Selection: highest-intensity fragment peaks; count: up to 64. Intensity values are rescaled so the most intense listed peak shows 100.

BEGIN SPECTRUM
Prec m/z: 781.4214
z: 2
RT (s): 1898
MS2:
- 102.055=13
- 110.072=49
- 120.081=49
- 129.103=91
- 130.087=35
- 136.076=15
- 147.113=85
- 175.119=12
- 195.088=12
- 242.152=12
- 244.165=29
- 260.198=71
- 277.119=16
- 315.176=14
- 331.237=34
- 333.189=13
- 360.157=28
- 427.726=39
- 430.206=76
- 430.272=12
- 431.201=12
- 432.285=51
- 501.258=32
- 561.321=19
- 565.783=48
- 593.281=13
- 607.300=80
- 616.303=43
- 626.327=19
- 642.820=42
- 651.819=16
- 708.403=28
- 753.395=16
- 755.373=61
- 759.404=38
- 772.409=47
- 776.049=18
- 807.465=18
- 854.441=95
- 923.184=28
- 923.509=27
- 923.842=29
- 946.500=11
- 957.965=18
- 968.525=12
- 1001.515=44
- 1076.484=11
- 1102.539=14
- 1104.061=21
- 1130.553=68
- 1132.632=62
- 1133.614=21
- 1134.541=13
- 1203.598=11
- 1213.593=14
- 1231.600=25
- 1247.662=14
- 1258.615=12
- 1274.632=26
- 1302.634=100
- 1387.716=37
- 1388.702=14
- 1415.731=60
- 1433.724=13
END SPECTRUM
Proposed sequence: TGRDPVEVFETALK [near certain]
Calculated mass: 1560.8148 Da
Error: +8.6 ppm
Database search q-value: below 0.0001
Matched peaks:
- 1302.634: b12
- 854.441: b8
- 129.103: y1-H2O
- 147.113: y1
- 607.300: b11-H2O^2
- 430.206: b4
- 260.198: y2
- 1130.553: b10
- 1132.632: y10
- 755.373: b7
- 1415.731: b13
- 432.285: y4
- 120.081: imm(F)
- 565.783: b10^2
- 772.409: parent-H2O^2
- 1001.515: b9
- 616.303: b11^2
- 642.820: b12-H2O^2
- 427.726: b8^2
- 130.087: y1-NH3
- 331.237: y3
- 501.258: b9^2
- 708.403: y6
- 1231.600: b11
- 561.321: y5
- 626.327: b6
- 807.465: y7
- 651.819: b12^2
- 277.119: FE internal
- 315.176: b3
- 1247.662: y11
- 1213.593: b11-H2O
- 102.055: imm(E)

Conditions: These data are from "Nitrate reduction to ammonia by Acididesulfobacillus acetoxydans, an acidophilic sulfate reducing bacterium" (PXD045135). In terms of species, the sample is from Acididesulfobacillus acetoxydans. The protease used was trypsin. Spectra from Orbitrap Exploris 480, fragmentation method HCD.